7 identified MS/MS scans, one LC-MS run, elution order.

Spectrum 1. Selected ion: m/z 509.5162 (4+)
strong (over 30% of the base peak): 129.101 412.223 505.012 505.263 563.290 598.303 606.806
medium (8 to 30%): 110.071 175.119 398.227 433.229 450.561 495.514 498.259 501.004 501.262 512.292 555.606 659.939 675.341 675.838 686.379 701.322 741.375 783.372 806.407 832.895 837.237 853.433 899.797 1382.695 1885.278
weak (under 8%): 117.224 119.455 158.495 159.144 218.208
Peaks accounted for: {"y1": 175.119, "y4": 512.292, "y10++": 563.290, "y11++": 606.806, "y12++": 675.341, "y12+++": 450.561, "y14++": 783.372, "y15++": 832.895, "y15+++": 555.606, "y16+++": 598.303, "b7": 686.379, "b8++": 412.223, "b8-NH3": 806.407, "b17-H2O++": 853.433, "parent-H2O++++": 505.012, "parent-NH3++++": 505.263, "imm. H": 110.071, "y12++ isotope": 675.838}
Suggested sequence: GGKKVSEHSGGRDLDSLHR
Estimated confidence: 90%
Close rivals: -
Chemical formula: C83H139N31O29
Calculated monoisotopic mass: 2034.0355 Da
Explained intensity: 72%
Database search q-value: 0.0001
Protein: Thioredoxin domain-containing protein 5 (TXNDC5, Q8NBS9)
Residues: 404-422
Taxon: Homo sapiens
Precursor neutral mass: 2034.036 Da

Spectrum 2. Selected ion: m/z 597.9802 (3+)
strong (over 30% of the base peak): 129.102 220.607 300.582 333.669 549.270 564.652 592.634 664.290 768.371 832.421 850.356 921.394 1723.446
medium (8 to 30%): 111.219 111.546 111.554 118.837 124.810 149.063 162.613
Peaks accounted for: {"y5": 549.270, "y6": 664.290, "y8": 850.356, "y9": 921.394, "y14++": 768.371, "y15++": 832.421, "b2++": 129.102}
Suggested sequence: KKMEKLLAGEDGTSER
Estimated confidence: 90%
Close rivals: -
Chemical formula: C74H130N22O27S
Calculated monoisotopic mass: 1790.9196 Da
Explained intensity: 55%
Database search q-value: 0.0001
Protein: LIM and calponin homology domains-containing protein 1 (LIMCH1, Q9UPQ0)
Residues: 390-405
Taxon: Homo sapiens
Precursor neutral mass: 1790.919 Da

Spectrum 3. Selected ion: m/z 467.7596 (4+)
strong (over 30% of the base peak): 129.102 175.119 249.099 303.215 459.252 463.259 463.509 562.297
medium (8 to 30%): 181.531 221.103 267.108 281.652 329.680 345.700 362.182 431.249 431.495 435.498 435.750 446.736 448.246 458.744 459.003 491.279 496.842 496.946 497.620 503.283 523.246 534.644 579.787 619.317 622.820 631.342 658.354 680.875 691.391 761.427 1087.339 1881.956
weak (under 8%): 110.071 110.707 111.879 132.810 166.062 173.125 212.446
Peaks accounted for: {"y1": 175.119, "y2": 303.215, "y5": 562.297, "y5++": 281.652, "y6++": 345.700, "y7": 761.427, "y8++": 446.736, "y9++": 503.283, "y11++": 631.342, "y12++": 680.875, "y13+++": 496.946, "y14+++": 534.644, "y15++++": 435.498, "b2": 267.108, "y11-NH3++": 622.820, "b2-H2O": 249.099, "b3-H2O": 362.182, "parent-H2O++++": 463.259, "parent-NH3++++": 463.509, "imm. H": 110.071, "y15++++ isotope": 435.750}
Suggested sequence: EHIKVQQLMAKGSDKR
Estimated confidence: 99%
Close rivals: -
Chemical formula: C79H138N26O24S
Calculated monoisotopic mass: 1867.0098 Da
Explained intensity: 60%
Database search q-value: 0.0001
Protein: Eukaryotic translation initiation factor 4 gamma 1 (EIF4G1, Q04637)
Residues: 1016-1031
Taxon: Homo sapiens
Precursor neutral mass: 1867.009 Da

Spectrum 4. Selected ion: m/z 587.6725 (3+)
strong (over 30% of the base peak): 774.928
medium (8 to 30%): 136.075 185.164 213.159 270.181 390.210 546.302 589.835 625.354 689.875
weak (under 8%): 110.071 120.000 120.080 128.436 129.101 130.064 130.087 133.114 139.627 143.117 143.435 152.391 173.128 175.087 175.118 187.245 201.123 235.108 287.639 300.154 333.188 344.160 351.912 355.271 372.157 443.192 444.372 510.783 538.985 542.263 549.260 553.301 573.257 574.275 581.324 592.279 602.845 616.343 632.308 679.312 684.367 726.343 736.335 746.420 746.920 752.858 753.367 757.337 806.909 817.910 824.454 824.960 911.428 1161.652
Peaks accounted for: {"y1": 175.118, "y10++": 589.835, "y11++": 625.354, "y12++": 689.875, "y13++": 746.420, "y14++": 774.928, "y15++": 824.454, "b2": 213.159, "b3": 270.181, "y10-NH3++": 581.324, "y11-H2O++": 616.343, "a2": 185.164, "GLE internal": 300.154, "y13++ isotope": 746.920, "y15++ isotope": 824.960}
Suggested sequence: LVGLEAPSVREQPLPR
Estimated confidence: 90%
Close rivals: -
Chemical formula: C78H133N23O23
Calculated monoisotopic mass: 1759.9945 Da
Explained intensity: 58%
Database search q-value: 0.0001
Protein: Retinol dehydrogenase 13 (RDH13, Q8NBN7)
Residues: 316-331
Taxon: Homo sapiens
Precursor neutral mass: 1759.996 Da

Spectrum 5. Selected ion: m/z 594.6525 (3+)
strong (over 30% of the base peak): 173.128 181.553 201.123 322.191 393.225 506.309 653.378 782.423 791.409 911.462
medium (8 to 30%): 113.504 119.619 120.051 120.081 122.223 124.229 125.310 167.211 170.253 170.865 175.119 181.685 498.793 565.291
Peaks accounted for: {"y1": 175.119, "y2": 322.191, "y3": 393.225, "y4": 506.309, "y5": 653.378, "y6": 782.423, "y7": 911.462, "b2": 201.123, "b10++": 565.291, "a2": 173.128, "imm. F": 120.081}
Suggested sequence: SLKKADVEEEFLAFR
Estimated confidence: 99%
Close rivals: -
Chemical formula: C81H128N20O25
Calculated monoisotopic mass: 1780.9359 Da
Explained intensity: 68%
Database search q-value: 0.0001
Protein: Proliferation marker protein Ki-67 (MKI67, P46013)
Residues: 1880-1894
Taxon: Homo sapiens
Precursor neutral mass: 1780.936 Da

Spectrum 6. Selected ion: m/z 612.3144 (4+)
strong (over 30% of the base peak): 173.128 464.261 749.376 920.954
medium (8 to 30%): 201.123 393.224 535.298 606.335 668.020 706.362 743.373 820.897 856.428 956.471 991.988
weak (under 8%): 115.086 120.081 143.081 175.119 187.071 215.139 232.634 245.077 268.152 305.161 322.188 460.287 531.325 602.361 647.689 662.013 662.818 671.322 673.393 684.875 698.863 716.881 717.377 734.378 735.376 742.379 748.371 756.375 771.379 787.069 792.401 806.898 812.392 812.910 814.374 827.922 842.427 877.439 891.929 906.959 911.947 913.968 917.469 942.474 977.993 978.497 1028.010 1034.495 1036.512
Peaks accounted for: {"y1": 175.119, "y2": 322.188, "y3": 393.224, "y4": 464.261, "y4++": 232.634, "y5": 535.298, "y5++": 268.152, "y6": 606.335, "y7": 735.376, "y8": 792.401, "y13++": 716.881, "y18+++": 668.020, "y19+++": 706.362, "y20+++": 749.376, "y21+++": 787.069, "b2": 201.123, "b13++": 771.379, "b14++": 827.922, "b15++": 856.428, "b16++": 920.954, "b17++": 956.471, "b18++": 991.988, "y2-NH3": 305.161, "b16-H2O++": 911.947, "a2": 173.128, "AA-CO internal": 115.086, "AA internal": 143.081, "GE internal": 187.071, "ED internal": 245.077, "imm. F": 120.081, "y13++ isotope": 717.377}
Suggested sequence: SLEDGLNRELREELGEAAAAFR
Estimated confidence: 99%
Close rivals: -
Chemical formula: C103H168N32O37
Calculated monoisotopic mass: 2445.2248 Da
Explained intensity: 81%
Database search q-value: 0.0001
Protein: U8 snoRNA-decapping enzyme (NUDT16, Q96DE0)
Residues: 68-89
Taxon: Homo sapiens
Precursor neutral mass: 2445.228 Da

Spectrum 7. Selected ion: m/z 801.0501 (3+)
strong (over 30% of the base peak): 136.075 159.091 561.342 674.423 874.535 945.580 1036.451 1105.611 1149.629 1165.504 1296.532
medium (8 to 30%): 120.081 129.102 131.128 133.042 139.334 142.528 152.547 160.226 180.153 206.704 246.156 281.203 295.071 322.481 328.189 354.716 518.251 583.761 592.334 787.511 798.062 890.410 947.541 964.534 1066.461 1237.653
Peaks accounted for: {"y2": 246.156, "y5": 561.342, "y6": 674.423, "y7": 787.511, "y8": 874.535, "y9": 945.580, "y10": 1105.611, "b9": 1036.451, "b10": 1165.504, "b11": 1296.532, "imm. F": 120.081, "imm. C(cam)": 133.042}
Suggested sequence: LGSHTMDFFEMC[Carbamidomethyl]ASLITTLAR
Estimated confidence: 90%
Close rivals: -
Chemical formula: C104H165N27O32S3
Calculated monoisotopic mass: 2400.1276 Da
Explained intensity: 51%
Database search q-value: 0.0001
Protein: 5'-AMP-activated protein kinase catalytic subunit alpha-2 (PRKAA2, P54646)
Residues: 532-552
Taxon: Homo sapiens
Precursor neutral mass: 2400.128 Da

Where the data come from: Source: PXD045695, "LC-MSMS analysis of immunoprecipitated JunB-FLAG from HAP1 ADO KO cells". Derived from Homo sapiens. Flag-Trap immunoprecipitation of JUNB-FLAG, on-bead reduction (DTT), alkylation (chloroacetamide), overnight Arg-C digestion, C18 desalting; nanoLC (Ultimate 3000, EASY-spray) coupled to Orbitrap Eclipse, label-free DDA. Conditions of this sample: strain: HAP1; material: cells; genotype: ADO knockout, transfected with JUNB-FLAG plasmid; health: chronic myelogenous leukemia derived cell line; treatment: non-targeting control siRNA; dose: 25 nM siRNA; medium: IMDM; extract: JUNB-FLAG immunoprecipitation (Flag-Trap), Arg-C digest. Precursors were fragmented using HCD; instrument: Orbitrap Eclipse.